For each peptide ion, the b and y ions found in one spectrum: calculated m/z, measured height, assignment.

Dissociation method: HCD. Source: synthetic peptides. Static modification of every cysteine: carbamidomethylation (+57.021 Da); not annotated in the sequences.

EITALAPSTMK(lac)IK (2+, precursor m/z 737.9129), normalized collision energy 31
(1232.692 4) (y11)
(1131.644 3) (y10)
(1060.607 11) (y9)
(947.523 45) (y8)
(876.486 100) (y7)
(779.433 5) (y6)
(696.393 1) (b7)
(692.401 7) (y5)
(599.340 8) (b6)
(591.353 7) (y4)
(566.326 1) (y10++)
(528.303 18) (b5)
(474.265 1) (y8++)
(460.313 41) (y3)
(438.747 10) (y7++)
(415.219 81) (b4)
(344.182 46) (b3)
(260.197 12) (y2)
(243.134 74) (b2)
(147.113 14) (y1)

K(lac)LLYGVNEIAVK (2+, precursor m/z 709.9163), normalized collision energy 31
(1218.709 6) (y11)
(1105.625 33) (y10)
(992.541 30) (y9)
(989.530 1) (b8)
(829.478 22) (y8)
(772.456 8) (y7)
(746.445 1) (b6)
(673.388 9) (y6)
(647.376 2) (b5)
(587.329 3) (b10++)
(553.316 5) (y10++)
(495.269 1) (b8++)
(430.302 7) (y4)
(427.292 44) (b3)
(373.726 1) (b6++)
(317.218 20) (y3)
(314.207 58) (b2)
(246.181 7) (y2)
(147.113 100) (y1)

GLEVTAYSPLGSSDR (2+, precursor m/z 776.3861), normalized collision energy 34
(1381.659 3) (y13)
(1252.617 21) (y12)
(1153.548 100) (y11)
(1052.501 67) (y10)
(981.464 88) (y9)
(821.404 1) (b8)
(818.400 73) (y8)
(731.368 62) (y7)
(634.315 4) (y6)
(571.309 4) (b6)
(521.231 10) (y5)
(500.271 6) (b5)
(464.210 2) (y4)
(399.224 5) (b4)
(377.178 3) (y3)
(366.188 4) (y7++)
(300.155 53) (b3)
(290.146 2) (y2)
(175.119 27) (y1)
(171.113 58) (b2)

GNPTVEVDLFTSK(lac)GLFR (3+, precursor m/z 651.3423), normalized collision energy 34
(1483.779 4) (y12)
(1354.737 6) (y11)
(1255.668 17) (y10)
(1140.641 11) (y9)
(1027.557 38) (y8)
(925.463 5) (b9)
(880.489 100) (y7)
(812.378 5) (b8)
(779.441 70) (y6)
(692.409 39) (y5)
(598.283 3) (b6)
(514.282 2) (y8++)
(492.293 80) (y4)
(469.241 4) (b5)
(440.748 3) (y7++)
(435.271 8) (y3)
(390.224 8) (y6++)
(370.172 3) (b4)
(346.708 4) (y5++)
(322.187 22) (y2)
(269.124 2) (b3)
(175.119 22) (y1)
(172.072 15) (b2)

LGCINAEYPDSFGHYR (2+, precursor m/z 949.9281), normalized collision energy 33
(1568.713 10) (y13)
(1455.629 51) (y12)
(1341.586 36) (y11)
(1270.549 42) (y10)
(1141.506 64) (y9)
(978.443 100) (y8)
(881.390 6) (y7)
(766.363 51) (y6)
(679.331 7) (y5)
(629.308 5) (b6)
(558.270 2) (b5)
(532.263 8) (y4)
(489.725 2) (y8++)
(475.241 5) (y3)
(444.228 3) (b4)
(338.182 7) (y2)
(331.143 49) (b3)
(175.119 14) (y1)
(171.113 4) (b2)

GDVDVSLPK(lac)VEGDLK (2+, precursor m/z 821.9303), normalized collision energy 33
(1371.737 6) (y12)
(1256.710 8) (y11)
(1157.641 44) (y10)
(1070.609 15) (y9)
(957.525 100) (y8)
(860.472 3) (y7)
(660.356 11) (y6)
(573.251 4) (b6)
(561.288 15) (y5)
(486.219 9) (b5)
(479.266 5) (y8++)
(432.245 12) (y4)
(387.151 30) (b4)
(375.224 2) (y3)
(272.124 14) (b3)
(260.197 8) (y2)
(173.056 8) (b2)
(147.113 8) (y1)